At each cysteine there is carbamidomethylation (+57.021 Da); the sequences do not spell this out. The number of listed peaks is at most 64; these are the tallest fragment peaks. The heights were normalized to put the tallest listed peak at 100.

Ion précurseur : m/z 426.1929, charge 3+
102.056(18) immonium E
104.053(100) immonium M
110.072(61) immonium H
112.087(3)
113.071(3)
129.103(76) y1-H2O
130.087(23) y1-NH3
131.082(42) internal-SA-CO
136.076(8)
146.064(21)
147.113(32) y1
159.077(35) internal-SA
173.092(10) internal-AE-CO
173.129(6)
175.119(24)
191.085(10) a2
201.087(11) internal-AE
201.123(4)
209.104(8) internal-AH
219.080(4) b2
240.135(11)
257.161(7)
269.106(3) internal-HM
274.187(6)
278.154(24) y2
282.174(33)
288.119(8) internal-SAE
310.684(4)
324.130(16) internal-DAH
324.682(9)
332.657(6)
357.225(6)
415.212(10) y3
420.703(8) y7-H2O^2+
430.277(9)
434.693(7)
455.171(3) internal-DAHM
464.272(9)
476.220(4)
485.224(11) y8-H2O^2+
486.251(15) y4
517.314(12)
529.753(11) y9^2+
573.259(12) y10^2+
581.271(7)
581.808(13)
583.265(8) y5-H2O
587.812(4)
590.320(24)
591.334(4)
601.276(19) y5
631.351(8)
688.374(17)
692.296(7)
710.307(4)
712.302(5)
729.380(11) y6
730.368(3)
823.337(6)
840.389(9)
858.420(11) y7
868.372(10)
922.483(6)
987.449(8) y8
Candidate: MSAEEKDAHMK (confidence 0.99)
PTMs: none
Elemental formula: C51H85N15O19S2
Mass error: -1.5 ppm
Explained intensity: 66%
Backbone bonds with an ion: 10 of 10
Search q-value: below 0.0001
From protein: proline--tRNA ligase (NCU04449, Q7RWB7)
Residues: 349-359
Observed mass: 1275.557 Da

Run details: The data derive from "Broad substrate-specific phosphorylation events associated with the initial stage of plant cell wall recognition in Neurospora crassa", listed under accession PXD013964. Taxon: Neurospora crassa. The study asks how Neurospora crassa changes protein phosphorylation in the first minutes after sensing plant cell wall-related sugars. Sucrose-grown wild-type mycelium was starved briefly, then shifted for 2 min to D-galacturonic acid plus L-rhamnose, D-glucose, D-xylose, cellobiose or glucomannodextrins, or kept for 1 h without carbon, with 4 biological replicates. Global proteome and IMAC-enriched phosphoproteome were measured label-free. Conditions of this sample: strain: FGSC 2489; genotype: wild type; medium: Vogel's salts, pre-grown on 2% sucrose; treatment: D-galacturonic acid + L-rhamnose; dose: 1 mM each; time: 2 minute. Protease used: trypsin. Measurements were performed with Q Exactive as the instrument.